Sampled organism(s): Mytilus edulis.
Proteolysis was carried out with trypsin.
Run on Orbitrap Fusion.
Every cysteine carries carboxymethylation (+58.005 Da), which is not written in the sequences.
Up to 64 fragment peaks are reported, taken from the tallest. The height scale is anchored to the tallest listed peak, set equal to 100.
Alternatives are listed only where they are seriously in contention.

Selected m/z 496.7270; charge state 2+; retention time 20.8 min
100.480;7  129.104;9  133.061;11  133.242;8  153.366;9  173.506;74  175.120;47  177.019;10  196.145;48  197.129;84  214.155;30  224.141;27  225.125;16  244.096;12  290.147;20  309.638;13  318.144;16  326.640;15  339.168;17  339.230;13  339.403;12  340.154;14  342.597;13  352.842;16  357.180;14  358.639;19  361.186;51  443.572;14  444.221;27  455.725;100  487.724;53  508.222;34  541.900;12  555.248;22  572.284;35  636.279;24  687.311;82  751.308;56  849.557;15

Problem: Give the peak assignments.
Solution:
| m/z | ion |
|---|---|
| 175.12 | y_1 |
| 290.15 | y_2 |
| 361.19 | y_3 |
| 508.22 | y_4 |
| 636.28 | y_5 |
| 751.31 | y_6 |
| 357.18 | b_3 |
| 444.22 | y_4-CH4SO |
| 572.28 | y_5-CH4SO |
| 309.64 | y_5-H2O²⁺ |
| 687.31 | y_6-CH4SO |
| 224.14 | b_2-H2O |
| 225.13 | b_2-NH3 |
| 339.17 | b_3-H2O |
| 340.15 | b_3-NH3 |
| 214.16 | a_2 |
| 487.72 | prec-H2O²⁺ |

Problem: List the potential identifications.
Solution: QLDQM[Oxidation]ADR (99%)

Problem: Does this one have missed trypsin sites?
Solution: No site was missed.

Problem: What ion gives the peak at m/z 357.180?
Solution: m/z 357.180 = b_3; the first 3 residues (QLD), charge 1+.